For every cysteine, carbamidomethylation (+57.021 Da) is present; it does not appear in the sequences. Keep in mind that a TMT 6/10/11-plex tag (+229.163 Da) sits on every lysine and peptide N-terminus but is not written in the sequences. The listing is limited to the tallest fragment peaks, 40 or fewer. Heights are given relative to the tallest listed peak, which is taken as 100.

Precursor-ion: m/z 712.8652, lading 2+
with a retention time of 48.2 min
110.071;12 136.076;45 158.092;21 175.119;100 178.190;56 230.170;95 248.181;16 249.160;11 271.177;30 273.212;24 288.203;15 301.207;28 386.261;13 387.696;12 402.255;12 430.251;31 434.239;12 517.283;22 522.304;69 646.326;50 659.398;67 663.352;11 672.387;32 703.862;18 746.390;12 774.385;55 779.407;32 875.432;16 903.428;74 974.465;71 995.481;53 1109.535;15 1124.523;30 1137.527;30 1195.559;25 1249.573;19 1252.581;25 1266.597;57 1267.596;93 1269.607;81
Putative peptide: AESEQEAYLR (99%)
Modified residues: only the fixed ones
Elemental formula: C58[13C]4H98N15[15N]O22
Monoisotopic mass: 1423.7146 Da
Precursor error: +0.9 ppm
Explained intensity: 64%
Bonds covered: 9 of 9
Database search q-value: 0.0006
Protein match: Diablo IAP-binding mitochondrial protein (DIABLO, Q9NR28)
Location: 228-237
Assigned peaks:
mz,ion
136.076,imm. Y
158.092,y1-NH3
175.119,y1
230.170,tag ion
271.177,y2-NH3
273.212,a1
288.203,y2
301.207,b1
402.255,a2
430.251,b2
434.239,y3-NH3
517.283,b3
522.304,y4
646.326,b4
703.862,precursor-H2O 2+
746.390,a5
774.385,b5
779.407,y6
875.432,a6
903.428,b6
974.465,b7
995.481,y8
1109.535,a8
1124.523,y9
1137.527,b8

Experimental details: The material is from Homo sapiens. Peptides were generated by digestion with trypsin. How were the spectra acquired? On Q Exactive, using HCD.